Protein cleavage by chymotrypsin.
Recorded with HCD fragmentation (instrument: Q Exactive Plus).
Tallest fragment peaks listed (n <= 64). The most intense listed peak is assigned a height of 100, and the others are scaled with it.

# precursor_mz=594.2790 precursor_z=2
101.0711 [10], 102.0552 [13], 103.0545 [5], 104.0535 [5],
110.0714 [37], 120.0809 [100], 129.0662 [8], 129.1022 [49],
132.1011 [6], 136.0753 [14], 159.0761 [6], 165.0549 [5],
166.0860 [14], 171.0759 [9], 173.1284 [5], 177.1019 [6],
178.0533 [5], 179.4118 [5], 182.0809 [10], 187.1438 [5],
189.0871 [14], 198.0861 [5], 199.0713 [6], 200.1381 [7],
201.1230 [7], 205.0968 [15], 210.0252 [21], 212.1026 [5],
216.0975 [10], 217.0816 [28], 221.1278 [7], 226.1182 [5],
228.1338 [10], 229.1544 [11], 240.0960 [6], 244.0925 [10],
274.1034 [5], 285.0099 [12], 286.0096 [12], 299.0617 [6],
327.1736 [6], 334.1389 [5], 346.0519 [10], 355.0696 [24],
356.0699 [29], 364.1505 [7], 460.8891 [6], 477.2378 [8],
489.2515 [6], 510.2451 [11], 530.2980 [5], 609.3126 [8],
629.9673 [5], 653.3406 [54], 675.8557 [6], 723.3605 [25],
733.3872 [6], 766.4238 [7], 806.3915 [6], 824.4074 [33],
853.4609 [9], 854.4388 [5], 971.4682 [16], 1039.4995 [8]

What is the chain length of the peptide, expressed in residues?
10 residues long.

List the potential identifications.
TDFTNVRMGF
P(correct): 99%

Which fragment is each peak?
104.0535 = imm M | 120.0809 = imm F | 166.0860 = y1 | 189.0871 = a2 | 199.0713 = b2-H2O | 205.0968 = y2-H2O | 217.0816 = b2 | 364.1505 = b3 | 477.2378 = y8-H2O^2+ | 510.2451 = y4 | 609.3126 = y5 | 723.3605 = y6 | 806.3915 = y7-H2O | 824.4074 = y7 | 971.4682 = y8

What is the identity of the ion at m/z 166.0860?
Ion: y1. m/z: 166.0860. Corresponds to the last residue (F), charge 1+.

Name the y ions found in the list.
y1, y4, y5, y6, y7 and y8.

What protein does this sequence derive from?
Adenosine 5'-monophosphoramidase HINT3 (HINT3, Q9NQE9), residues 124 to 133.

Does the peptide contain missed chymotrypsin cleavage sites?
Cleavage was missed after F3, for a total of 1.